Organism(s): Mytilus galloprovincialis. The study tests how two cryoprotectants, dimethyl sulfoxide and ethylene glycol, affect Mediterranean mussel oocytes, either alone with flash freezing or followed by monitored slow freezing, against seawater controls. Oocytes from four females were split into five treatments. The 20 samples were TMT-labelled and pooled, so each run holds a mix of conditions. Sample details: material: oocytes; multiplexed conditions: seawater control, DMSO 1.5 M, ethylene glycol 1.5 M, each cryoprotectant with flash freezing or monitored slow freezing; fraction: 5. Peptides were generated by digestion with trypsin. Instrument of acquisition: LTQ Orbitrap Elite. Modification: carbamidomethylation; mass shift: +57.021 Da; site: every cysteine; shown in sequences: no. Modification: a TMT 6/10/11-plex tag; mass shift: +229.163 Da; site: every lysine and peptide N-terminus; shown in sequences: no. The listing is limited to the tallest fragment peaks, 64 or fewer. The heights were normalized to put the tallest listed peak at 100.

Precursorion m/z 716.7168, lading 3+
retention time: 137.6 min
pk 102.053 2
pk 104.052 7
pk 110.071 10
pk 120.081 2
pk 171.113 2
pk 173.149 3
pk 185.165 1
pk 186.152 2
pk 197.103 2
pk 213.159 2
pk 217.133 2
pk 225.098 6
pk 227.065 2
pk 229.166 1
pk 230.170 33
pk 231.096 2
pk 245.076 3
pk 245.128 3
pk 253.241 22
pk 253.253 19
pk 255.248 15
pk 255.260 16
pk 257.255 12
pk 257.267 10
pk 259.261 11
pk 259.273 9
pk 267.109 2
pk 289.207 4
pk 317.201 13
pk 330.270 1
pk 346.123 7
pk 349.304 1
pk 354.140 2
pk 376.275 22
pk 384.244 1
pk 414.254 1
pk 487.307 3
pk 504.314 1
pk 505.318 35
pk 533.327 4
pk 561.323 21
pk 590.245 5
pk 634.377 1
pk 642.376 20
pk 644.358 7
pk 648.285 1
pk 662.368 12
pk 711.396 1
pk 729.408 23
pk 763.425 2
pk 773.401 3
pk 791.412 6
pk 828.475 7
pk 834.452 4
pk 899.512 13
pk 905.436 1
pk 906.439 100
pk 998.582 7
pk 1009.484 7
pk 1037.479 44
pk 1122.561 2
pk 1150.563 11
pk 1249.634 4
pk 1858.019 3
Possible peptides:
- SPFTEDMIVAVSHEK: very strong
Modified residues: only the fixed ones; Calculated mass: 2147.1338 Da; Precursor error: -2.4 ppm; Cleavages seen: 14 of 14; Protein: Vitellogenin domain-containing protein (MGAL_10B060088, A0A8B6F476); Taxon: Mytilus galloprovincialis
Peak labels:
* 906.439 = b6
* 1037.479 = b7
* 505.318 = y2
* 230.170 = cleaved tag
* 729.408 = y4
* 376.275 = y1
* 561.323 = b3
* 642.376 = y3
* 899.512 = y6
* 317.201 = b1
* 662.368 = b4
* 1150.563 = b8
* 110.071 = imm(H)
* 644.358 = b4-H2O
* 998.582 = y7
* 828.475 = y5
* 104.052 = imm(M)
* 346.123 = internal TED
* 1009.484 = a7
* 225.098 = internal SH
* 791.412 = b5
* 590.245 = internal PFTED
* 289.207 = a1
* 1249.634 = b9
* 533.327 = a3
* 245.076 = internal ED
* 773.401 = b5-H2O
* 487.307 = y2-H2O
* 245.128 = internal PF
* 217.133 = internal PF-CO
* 120.081 = imm(F)
* 231.096 = internal TE
* 1122.561 = a8
* 171.113 = internal VA
* 197.103 = internal SH-CO
* 227.065 = internal ED-H2O
* 102.053 = imm(E)
* 354.140 = internal SHE
* 267.109 = internal HE
* 213.159 = internal IV
* 185.165 = internal IV-CO
* 414.254 = b2
* 634.377 = a4
* 711.396 = y4-H2O